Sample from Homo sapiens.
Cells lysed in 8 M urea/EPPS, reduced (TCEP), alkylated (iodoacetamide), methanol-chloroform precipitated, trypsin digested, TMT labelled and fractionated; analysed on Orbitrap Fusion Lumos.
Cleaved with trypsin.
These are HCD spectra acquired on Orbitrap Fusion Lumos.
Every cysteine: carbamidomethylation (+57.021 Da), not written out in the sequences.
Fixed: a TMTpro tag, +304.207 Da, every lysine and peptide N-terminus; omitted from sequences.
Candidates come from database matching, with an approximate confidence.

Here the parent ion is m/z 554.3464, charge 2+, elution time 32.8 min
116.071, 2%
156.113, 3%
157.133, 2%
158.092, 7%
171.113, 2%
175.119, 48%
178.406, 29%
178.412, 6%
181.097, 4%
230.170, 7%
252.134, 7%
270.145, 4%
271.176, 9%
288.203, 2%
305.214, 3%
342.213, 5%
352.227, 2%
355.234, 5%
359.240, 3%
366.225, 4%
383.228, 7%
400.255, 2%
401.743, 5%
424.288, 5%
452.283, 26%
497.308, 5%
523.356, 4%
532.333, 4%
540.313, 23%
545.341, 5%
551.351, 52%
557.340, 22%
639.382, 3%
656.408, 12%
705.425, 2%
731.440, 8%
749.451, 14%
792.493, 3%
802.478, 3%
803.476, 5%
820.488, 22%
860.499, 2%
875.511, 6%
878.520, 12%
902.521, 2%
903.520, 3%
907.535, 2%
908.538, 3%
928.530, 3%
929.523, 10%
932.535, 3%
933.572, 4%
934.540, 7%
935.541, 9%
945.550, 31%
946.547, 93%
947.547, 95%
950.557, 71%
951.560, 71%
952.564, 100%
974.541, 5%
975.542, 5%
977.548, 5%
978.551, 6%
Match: FVPTALR
P(correct): 99%
Modified residues: only the fixed ones
Molecular formula: C46[13C]7H87N11[15N]2O12
Error: +0.9 ppm
Explained intensity: 32%
Cleavages seen: 5 of 6
Observed mass: 1106.678 Da
Assignments: 551.351 (b2), 175.119 (y1), 452.283 (b1), 540.313 (y5-NH3), 820.488 (b5), 557.340 (y5), 749.451 (b4), 656.408 (y6), 271.176 (y2-NH3), 731.440 (b4-H2O), 158.092 (y1-NH3), 383.228 (internal PTAL), 252.134 (internal PTA-H2O), 545.341 (precursor-H2O^2), 424.288 (a1), 342.213 (y3-NH3), 523.356 (a2), 933.572 (b6), 270.145 (internal PTA), 305.214 (whole tag), 359.240 (y3), 802.478 (b5-H2O), 639.382 (y6-NH3), 792.493 (a5), 288.203 (y2)